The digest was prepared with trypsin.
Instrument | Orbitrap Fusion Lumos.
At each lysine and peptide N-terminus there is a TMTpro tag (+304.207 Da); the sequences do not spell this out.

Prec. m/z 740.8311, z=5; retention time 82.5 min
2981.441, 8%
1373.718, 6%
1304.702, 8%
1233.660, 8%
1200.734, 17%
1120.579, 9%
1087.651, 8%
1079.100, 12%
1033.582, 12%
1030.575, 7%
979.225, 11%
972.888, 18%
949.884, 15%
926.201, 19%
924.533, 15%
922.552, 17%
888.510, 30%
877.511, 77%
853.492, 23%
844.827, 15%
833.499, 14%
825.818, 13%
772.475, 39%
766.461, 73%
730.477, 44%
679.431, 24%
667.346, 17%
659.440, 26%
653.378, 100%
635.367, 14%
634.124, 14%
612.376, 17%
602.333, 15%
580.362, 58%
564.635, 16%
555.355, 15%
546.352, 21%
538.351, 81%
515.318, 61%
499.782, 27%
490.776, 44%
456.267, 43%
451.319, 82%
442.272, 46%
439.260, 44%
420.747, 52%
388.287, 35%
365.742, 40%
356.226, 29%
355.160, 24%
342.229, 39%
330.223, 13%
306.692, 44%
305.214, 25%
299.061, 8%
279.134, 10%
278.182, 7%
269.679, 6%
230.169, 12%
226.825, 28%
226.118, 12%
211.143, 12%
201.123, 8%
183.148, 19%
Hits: {"HLGVEASLKPTKWDGMLASLDSK": "confident, 99%"}
Mods: only the fixed ones; Elemental formula: C142[13C]28H279N33[15N]8O46S; Calculated monoisotopic mass: 3699.1176 Da; Precursor error: +0.4 ppm; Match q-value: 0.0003; Observed mass: 3699.119 Da
Fragment assignments:
2981.441, 8% (n/a)
1373.718, 6% (n/a)
1304.702, 8% (n/a)
1233.660, 8% (n/a)
1200.734, 17% (n/a)
1120.579, 9% (n/a)
1087.651, 8% (n/a)
1079.100, 12% (y14(2+))
1033.582, 12% (n/a)
1030.575, 7% (y13(2+))
979.225, 11% (n/a)
972.888, 18% (n/a)
949.884, 15% (b18(3+))
926.201, 19% (b17(3+))
924.533, 15% (y6)
922.552, 17% (n/a)
888.510, 30% (b16(3+))
877.511, 77% (n/a)
853.492, 23% (y5)
844.827, 15% (b15(3+))
833.499, 14% (n/a)
825.818, 13% (b14(3+))
772.475, 39% (b9(2+))
766.461, 73% (y4)
730.477, 44% (int(SLKP))
679.431, 24% (n/a)
667.346, 17% (n/a)
659.440, 26% (n/a)
653.378, 100% (y3)
635.367, 14% (y3-18)
634.124, 14% (n/a)
612.376, 17% (b3)
602.333, 15% (n/a)
580.362, 58% (n/a)
564.635, 16% (n/a)
555.355, 15% (b2)
546.352, 21% (n/a)
538.351, 81% (y2)
515.318, 61% (b9(3+))
499.782, 27% (b7(2+))
490.776, 44% (b7-18(2+))
456.267, 43% (b6(2+))
451.319, 82% (y1)
442.272, 46% (b1)
439.260, 44% (n/a)
420.747, 52% (b5(2+))
388.287, 35% (n/a)
365.742, 40% (n/a)
356.226, 29% (b4(2+))
355.160, 24% (n/a)
342.229, 39% (n/a)
330.223, 13% (n/a)
306.692, 44% (b3(2+))
305.214, 25% (whole tag)
299.061, 8% (n/a)
279.134, 10% (n/a)
278.182, 7% (b2(2+))
269.679, 6% (y2(2+))
230.169, 12% (n/a)
226.825, 28% (n/a)
226.118, 12% (n/a)
211.143, 12% (n/a)
201.123, 8% (int(SL))
183.148, 19% (n/a)